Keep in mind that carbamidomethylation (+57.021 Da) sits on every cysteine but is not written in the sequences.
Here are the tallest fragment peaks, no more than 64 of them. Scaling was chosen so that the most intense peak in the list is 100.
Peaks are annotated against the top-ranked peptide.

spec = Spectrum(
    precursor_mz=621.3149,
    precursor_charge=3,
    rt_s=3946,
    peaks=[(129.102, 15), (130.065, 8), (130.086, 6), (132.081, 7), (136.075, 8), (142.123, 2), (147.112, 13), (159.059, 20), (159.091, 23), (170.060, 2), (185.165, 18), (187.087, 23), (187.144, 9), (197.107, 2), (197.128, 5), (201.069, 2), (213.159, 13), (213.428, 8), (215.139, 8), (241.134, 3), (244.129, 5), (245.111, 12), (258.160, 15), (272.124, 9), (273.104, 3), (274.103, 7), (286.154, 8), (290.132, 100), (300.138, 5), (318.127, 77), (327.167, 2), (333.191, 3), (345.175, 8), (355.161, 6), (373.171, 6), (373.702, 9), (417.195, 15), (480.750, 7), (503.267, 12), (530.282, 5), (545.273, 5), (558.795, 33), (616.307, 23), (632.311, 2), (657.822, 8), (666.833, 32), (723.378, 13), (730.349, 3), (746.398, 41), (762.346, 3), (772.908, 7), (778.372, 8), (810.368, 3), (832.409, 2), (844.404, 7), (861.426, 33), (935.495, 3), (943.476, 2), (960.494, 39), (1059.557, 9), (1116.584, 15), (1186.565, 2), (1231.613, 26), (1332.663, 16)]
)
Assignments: y1 +K (147.112) | y4 +PCV (503.267) | y6 +SR (746.398) | y6++ (373.702) | y7 +D (861.426) | y8 +V (960.494) | y8++ (480.750) | y9 +V (1059.557) | y10 +G (1116.584) | y10++ (558.795) | y11 +N[+0.9840] (1231.613) | y11++ (616.307) | y12 +T (1332.663) | y12++ (666.833) | y13++ +L (723.378) | y14++ +V (772.908) | b2 +MW (318.127) | b3 +V (417.195) | b4 +L (530.282) | y1-H2O (129.102) | y1-NH3 (130.086) | y7-NH3 (844.404) | y8-NH3 (943.476) | y12-H2O++ (657.822) | a2 (290.132) | int(VL-CO) (185.165) | int(LT-CO) (187.144) | int(LT-H2O) (197.128) | int(VL) (213.159) | int(LT) (215.139) | int(WV-CO) (258.160) | int(N[+0.9840]GV) (272.124) | int(TN[+0.9840]G) (274.103) | int(WV) (286.154) | int(TN[+0.9840]GV) (373.171) | imm(W) (159.091)
Candidate: MWVLTN[+0.9840]GVVDSRPCVK
Posterior probability: 99%
Modifications: deamidation on N6
Molecular formula: C81H132N22O24S2
Calculated mass: 1860.9226 Da
Intensity explained: 81%
Bond coverage: 11 of 15
Residues the ladder does not order: M1-W2, S11-R12, P13-V15

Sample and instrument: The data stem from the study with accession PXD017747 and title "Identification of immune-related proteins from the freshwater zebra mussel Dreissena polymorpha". The sample was prepared from Dreissena polymorpha. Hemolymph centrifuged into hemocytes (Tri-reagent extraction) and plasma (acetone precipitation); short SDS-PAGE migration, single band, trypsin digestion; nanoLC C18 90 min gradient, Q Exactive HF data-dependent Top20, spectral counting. Proteolysis was carried out with trypsin. Mass spectrometer used: Q Exactive HF.